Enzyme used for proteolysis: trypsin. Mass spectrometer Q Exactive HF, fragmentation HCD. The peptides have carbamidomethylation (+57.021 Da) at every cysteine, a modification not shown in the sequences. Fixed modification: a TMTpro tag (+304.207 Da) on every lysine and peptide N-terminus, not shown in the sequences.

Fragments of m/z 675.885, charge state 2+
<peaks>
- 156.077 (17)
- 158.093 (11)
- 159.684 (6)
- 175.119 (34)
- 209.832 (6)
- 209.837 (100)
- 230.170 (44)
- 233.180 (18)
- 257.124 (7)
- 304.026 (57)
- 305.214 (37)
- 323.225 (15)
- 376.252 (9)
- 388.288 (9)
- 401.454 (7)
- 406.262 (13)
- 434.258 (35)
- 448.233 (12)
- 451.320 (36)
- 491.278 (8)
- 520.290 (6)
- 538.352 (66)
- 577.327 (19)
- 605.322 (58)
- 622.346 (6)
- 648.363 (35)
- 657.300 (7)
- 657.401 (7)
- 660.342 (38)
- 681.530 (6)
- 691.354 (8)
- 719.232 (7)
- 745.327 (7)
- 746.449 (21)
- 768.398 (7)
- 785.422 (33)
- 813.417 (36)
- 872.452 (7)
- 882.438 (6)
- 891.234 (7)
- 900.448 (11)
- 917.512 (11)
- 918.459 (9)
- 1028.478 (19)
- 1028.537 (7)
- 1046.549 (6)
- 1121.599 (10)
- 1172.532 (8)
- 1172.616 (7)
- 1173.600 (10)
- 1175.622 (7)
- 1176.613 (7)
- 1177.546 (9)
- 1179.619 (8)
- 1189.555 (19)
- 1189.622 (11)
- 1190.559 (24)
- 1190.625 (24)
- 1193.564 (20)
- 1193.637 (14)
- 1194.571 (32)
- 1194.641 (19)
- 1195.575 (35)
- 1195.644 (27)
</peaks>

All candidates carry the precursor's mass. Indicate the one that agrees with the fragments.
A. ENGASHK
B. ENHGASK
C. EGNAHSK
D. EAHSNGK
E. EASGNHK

C: EGNAHSK. Matched fragment ions of the b and y series: 6 for A, 6 for B, 9 for C, 4 for D and 4 for E.

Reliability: very likely
Fragment matches: y1 451.320; y2 538.352; y4 746.449; y6 917.512; b1 434.258; b2 491.278; b3 605.322; b5 813.417; b6 900.448; y3-H2O 657.401; b6-H2O 882.438; a1 406.262; a3 577.327; a5 785.422; a6 872.452; whole tag 305.214